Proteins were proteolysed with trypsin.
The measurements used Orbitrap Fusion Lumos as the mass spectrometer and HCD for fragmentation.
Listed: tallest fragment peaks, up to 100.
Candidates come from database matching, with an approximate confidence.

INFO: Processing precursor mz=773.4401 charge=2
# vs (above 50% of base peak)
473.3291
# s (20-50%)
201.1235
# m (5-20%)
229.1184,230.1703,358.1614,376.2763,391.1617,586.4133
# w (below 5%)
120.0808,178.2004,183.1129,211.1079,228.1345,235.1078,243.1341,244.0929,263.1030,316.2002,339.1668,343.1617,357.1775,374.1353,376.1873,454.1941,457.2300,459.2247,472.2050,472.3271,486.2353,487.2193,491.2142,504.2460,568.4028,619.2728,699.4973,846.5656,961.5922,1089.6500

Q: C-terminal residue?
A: K, that is, lysine.

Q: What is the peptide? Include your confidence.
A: DIEVQDFLIPK[TMT6plex] (99%)

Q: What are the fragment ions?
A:
| m/z | ion |
|---|---|
| 473.3291 | y2 |
| 201.1235 | a2 |
| 229.1184 | b2 |
| 376.2763 | y1 |
| 358.1614 | b3 |
| 586.4133 | y3 |
| 230.1703 | tag ion |
| 391.1617 | QDF internal |
| 699.4973 | y4 |
| 244.0929 | QD internal |
| 846.5656 | y5 |
| 263.1030 | DF internal |
| 376.1873 | DFL internal |
| 343.1617 | VQD internal |
| 961.5922 | y6 |
| 457.2300 | b4 |
| 504.2460 | QDFL internal |
| 211.1079 | b2-H2O |
| 228.1345 | VQ internal |
| 339.1668 | EVQ-H2O internal |
| 120.0808 | immonium F |
| 472.2050 | EVQD internal |
| 235.1078 | DF-CO internal |
| 568.4028 | y3-H2O |
| 243.1341 | IE internal |
| 1089.6500 | y7 |
| 357.1775 | EVQ internal |